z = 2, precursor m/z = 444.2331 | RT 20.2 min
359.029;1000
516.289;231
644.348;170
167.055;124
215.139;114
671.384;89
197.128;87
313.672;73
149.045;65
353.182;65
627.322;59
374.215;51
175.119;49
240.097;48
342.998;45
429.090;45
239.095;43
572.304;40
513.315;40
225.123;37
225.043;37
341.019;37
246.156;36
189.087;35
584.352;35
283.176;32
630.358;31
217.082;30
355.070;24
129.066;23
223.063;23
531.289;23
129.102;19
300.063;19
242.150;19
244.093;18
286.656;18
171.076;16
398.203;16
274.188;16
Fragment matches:
175.12: y1 +R
274.19: y2 +V
513.32: y5 +AAP
584.35: y6 +A
671.38: y7 +S
217.08: b2 +SE
189.09: a2
Top hit: SESAAAPVR (0.80)
Measured neutral mass: 886.452 Da

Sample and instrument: Material from Streptococcus pneumoniae was analysed. Conditions of this sample: strain: CCUG 17113; material: intact cells (surface-shaved peptides); medium: Columbia agar with 5% horse blood; time: 18 h (stationary phase); extract: trypsin surface shaving; method: Orbitrap Fusion Lumos, DDA. For digestion, trypsin was used.